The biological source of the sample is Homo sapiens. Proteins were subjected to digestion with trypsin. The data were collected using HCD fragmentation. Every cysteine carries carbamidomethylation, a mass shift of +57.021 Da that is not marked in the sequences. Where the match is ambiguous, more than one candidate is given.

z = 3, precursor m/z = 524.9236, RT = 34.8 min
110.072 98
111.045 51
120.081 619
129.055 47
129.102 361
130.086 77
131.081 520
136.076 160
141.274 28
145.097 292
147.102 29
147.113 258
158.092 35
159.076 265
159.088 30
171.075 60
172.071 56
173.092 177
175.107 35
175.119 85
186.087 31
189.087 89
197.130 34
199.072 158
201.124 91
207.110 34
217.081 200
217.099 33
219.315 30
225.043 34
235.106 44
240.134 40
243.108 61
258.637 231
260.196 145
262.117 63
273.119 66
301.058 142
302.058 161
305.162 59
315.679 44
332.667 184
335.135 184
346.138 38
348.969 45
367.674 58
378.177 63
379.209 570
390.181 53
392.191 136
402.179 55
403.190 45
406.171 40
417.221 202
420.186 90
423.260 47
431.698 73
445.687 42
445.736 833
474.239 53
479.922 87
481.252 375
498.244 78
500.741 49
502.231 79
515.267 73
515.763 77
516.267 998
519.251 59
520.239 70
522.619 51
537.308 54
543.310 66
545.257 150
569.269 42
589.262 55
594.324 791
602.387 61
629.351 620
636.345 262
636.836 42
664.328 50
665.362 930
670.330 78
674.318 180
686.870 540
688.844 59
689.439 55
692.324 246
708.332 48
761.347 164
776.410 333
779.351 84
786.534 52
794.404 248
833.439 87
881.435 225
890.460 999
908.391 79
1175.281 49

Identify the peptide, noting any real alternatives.
TAKEDFSEAGNYLK
Match confidence: 99%

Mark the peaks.
147.113 = y1; 260.196 = y2; 423.260 = y3; 537.308 = y4; 594.324 = y5; 665.362 = y6; 794.404 = y7; 881.435 = y8; 173.092 = b2; 545.257 = b5; 692.324 = b6; 779.351 = b7; 390.181 = b7^2; 908.391 = b8; 129.102 = y1-H2O; 130.086 = y1-NH3; 674.318 = b6-H2O; 761.347 = b7-H2O; 145.097 = a2; 664.328 = a6; 519.251 = prec-NH3^3; 243.108 = internal AGN; 335.135 = internal GNY; 406.171 = internal AGNY; 520.239 = internal KEDF; 120.081 = Imm-F; 136.076 = Imm-Y

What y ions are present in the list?
y1, y2, y3, y4, y5, y6, y7 and y8.

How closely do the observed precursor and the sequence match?
The theoretical value, m/z 524.9229, yields a relative error of +1.4 ppm.

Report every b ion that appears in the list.
b2, b5, b6, b7 and b8.

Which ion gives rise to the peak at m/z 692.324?
m/z 692.324 is identified as b6, representing the first 6 residues (TAKEDF), charge 1+.